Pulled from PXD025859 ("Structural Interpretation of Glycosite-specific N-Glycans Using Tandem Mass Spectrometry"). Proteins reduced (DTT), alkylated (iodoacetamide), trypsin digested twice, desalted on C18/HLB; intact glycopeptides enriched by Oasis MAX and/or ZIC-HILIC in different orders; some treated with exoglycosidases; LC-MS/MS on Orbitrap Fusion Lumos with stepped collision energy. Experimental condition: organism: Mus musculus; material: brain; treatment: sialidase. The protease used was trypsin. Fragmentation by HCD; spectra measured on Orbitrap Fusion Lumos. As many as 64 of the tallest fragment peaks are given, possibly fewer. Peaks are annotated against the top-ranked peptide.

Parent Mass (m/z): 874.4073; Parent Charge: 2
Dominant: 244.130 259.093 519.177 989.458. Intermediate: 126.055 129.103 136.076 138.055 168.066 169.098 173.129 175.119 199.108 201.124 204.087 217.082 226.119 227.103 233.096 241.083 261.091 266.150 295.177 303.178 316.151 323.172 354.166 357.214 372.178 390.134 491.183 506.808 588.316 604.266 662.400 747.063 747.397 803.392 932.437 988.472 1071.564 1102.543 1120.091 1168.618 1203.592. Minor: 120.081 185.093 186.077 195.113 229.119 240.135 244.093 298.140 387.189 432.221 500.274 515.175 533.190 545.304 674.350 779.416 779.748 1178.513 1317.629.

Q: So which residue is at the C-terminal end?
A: R (arginine).

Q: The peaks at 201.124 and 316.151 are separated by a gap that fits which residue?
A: Gap: 115.027 | Match: aspartate (D) | Residue mass: 115.027

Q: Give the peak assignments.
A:
175.12: y1 +R
303.18: y2 +Q
432.22: y3 +Q[+0.9840]
545.30: y4 +I
674.35: y5 +E
803.39: y6 +E
932.44: y7 +Q[+0.9840]
989.46: y8 +G
1102.54: y9 +I
1203.59: y10 +T
1317.63: y11 +N
201.12: b2 +LS
316.15: b3 +D
298.14: b3-H2O
173.13: a2
354.17: internal EEI-H2O
372.18: internal EEI

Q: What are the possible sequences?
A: LSDDNTIGQ[+0.9840]EEIQ[+0.9840]QR (prob. 95%); LSDDNTIGQ[+0.9840]EEIQQ[+0.9840]R (prob. 5%)
The fragments leave the site open.

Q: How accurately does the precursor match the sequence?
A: The theoretical value, m/z 874.4027, yields a relative error of +5.3 ppm.

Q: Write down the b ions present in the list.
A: b2 and b3.

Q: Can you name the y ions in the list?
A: y1, y2, y3, y4, y5, y6, y7, y8, y9, y10 and y11.

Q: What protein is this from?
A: Spectrin alpha chain, non-erythrocytic 1 (Sptan1, P16546, Mus musculus), residues 1830 to 1844.